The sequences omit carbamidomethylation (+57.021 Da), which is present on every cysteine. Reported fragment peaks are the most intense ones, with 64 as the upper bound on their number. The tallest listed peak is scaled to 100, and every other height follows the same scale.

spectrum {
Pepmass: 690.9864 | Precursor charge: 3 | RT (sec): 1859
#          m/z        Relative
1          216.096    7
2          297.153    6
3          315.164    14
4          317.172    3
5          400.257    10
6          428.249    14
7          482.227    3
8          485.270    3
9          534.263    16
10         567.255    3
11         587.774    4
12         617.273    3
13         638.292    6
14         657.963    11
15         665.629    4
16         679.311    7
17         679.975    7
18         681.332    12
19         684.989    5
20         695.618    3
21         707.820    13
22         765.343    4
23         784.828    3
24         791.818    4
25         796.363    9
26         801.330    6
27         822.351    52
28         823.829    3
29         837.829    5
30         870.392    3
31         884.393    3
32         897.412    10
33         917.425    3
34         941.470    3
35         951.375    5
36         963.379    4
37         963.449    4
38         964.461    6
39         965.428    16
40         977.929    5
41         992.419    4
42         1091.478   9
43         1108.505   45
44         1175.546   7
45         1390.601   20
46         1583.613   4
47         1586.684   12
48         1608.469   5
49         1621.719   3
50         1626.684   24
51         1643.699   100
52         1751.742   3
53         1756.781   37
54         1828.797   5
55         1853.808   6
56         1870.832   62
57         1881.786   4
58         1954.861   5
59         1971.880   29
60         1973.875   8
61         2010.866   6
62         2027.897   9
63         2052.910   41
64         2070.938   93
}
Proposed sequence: VTNIGGDGLNPNTDFSQGSR with a sodium ion in place of a proton (+21.982 Da) (unlocalised) - high, 90%
Source protein: TonB-dependent outer membrane receptor ChvT (chvT, A0A0H3CCA6)
Assigned peaks: 216.10 is internal TN, 297.15 is b3-H2O, 315.16 is b3, 400.26 is a4, 428.25 is b4, 485.27 is b5, 534.26 is y5, 657.96 is y19³⁺, 679.31 is b7, 681.33 is y6, 684.99 is prec-H2O³⁺, 765.34 is y14²⁺, 784.83 is y15-H2O²⁺, 796.36 is y7, 822.35 is y16²⁺, 870.39 is y17-NH3²⁺, 897.41 is y8, 963.45 is b10, 977.93 is y19-NH3²⁺, 1091.48 is y10-NH3, 1108.51 is y10, 1390.60 is b14, 1586.68 is y15, 1626.68 is y16-NH3, 1643.70 is y16, 1756.78 is y17, 1853.81 is y18-NH3, 1870.83 is y18, 1954.86 is y19-NH3, 1971.88 is y19, 2070.94 is prec

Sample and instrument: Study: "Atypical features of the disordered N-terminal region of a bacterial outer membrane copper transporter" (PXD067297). Taxonomy: Caulobacter vibrioides NA1000. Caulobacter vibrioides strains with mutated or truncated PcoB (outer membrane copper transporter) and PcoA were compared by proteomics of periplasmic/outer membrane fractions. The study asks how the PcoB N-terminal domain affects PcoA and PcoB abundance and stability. The sample: strain: NA1000; medium: PYE. Enzyme: trypsin. Spectra from timsTOF Pro.